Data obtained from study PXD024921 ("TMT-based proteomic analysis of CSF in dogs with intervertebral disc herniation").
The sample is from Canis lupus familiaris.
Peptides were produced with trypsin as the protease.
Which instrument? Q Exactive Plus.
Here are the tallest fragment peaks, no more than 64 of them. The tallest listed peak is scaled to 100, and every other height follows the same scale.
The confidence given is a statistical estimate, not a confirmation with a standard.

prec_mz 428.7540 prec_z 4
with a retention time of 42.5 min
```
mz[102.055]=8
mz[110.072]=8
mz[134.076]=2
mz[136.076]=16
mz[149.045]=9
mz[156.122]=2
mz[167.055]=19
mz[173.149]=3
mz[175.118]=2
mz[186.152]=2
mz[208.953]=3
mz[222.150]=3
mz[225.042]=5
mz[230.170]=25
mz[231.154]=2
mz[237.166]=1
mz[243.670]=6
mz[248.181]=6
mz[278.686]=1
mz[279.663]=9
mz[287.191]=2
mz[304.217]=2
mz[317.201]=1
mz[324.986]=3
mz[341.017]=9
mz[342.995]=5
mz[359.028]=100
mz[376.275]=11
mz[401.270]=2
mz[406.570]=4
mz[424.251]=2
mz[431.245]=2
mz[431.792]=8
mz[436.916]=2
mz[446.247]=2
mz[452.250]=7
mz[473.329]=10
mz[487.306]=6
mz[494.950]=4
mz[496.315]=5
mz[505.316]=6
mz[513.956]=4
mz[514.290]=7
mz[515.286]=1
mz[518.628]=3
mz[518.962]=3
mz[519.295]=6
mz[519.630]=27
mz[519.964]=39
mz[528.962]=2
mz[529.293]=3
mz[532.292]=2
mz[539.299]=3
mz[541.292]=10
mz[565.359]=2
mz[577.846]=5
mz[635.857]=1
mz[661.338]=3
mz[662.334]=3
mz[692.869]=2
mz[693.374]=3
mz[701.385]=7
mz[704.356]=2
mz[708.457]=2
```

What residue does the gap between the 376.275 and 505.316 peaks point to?
The separation is 129.041, consistent with glutamate (E) at residue mass 129.043.

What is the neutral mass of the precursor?
Result 1710.987 Da; calc: (m/z − 1.00728) × 4.

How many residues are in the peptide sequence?
Length: 8 residues.

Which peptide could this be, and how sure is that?
  (tmt)-GRDYEK(tmt)EK(tmt)	99%

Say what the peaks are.
102.055 is immonium E; 136.076 is immonium Y; 222.150 is b2++; 230.170 is whole tag; 279.663 is b3++; 287.191 is b1; 376.275 is y1; 424.251 is p-H2O++++; 431.792 is y3++; 446.247 is b7+++; 487.306 is y2-H2O; 496.315 is y4++; 505.316 is y2; 541.292 is b3-NH3; 577.846 is y5++; 704.356 is b4-NH3